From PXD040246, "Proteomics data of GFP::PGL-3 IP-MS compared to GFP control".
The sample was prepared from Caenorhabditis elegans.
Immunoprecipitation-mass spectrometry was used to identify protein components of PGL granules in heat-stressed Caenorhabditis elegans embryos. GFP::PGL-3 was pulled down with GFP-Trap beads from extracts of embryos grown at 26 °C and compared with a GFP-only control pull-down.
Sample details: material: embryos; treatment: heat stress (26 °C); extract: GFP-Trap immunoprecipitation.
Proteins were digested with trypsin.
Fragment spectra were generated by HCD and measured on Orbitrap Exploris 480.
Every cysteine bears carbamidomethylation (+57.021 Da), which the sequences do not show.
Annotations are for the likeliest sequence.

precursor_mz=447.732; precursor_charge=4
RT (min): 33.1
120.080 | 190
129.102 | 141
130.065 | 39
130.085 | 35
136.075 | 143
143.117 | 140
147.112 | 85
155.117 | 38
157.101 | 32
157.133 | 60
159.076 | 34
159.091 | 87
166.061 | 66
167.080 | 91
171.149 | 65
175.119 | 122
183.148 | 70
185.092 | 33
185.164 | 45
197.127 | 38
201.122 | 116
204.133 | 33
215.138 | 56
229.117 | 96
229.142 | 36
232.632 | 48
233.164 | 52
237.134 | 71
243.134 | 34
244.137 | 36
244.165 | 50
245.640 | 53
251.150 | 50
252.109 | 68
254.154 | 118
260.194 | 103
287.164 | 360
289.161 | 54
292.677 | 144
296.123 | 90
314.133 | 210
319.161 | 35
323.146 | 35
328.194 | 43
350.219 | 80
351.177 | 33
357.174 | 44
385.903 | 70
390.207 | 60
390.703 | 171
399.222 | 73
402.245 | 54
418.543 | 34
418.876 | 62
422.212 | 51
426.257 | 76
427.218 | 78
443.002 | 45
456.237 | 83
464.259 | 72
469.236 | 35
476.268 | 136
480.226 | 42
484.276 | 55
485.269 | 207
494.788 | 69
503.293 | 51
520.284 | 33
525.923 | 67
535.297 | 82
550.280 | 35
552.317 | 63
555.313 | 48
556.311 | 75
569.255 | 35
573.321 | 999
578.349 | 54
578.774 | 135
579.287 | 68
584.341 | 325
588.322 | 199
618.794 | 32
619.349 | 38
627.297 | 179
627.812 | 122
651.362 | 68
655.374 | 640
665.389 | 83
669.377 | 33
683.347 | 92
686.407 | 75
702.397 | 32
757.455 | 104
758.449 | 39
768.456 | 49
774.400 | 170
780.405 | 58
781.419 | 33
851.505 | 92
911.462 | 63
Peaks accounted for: y1+ +R = 175.12, y2+ +N = 289.16, y3+ +L = 402.25, y4+ +W = 588.32, y5+ +W = 774.40, y6+ +H = 911.46, y6++ = 456.24, y8++ +ST = 550.28, y10+++ +PG = 418.54, y13+++ +HNA = 525.92, b3+ +IVH = 350.22, b4+ +N = 464.26, b4++ = 232.63, b5+ +A = 535.30, y10-NH3++ = 618.79, a2+ = 185.16, immonium W = 159.09
Shortlist: {"IVHNAPGSTHWWLNR": "90%"}
Modifications: none
Molecular formula: C82H118N26O20
Explained intensity: 14%
Bonds covered: 11 of 14
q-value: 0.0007
Protein: F-box associated domain-containing protein (CELE_T05F1.2, Q9XUR4)
Species: Caenorhabditis elegans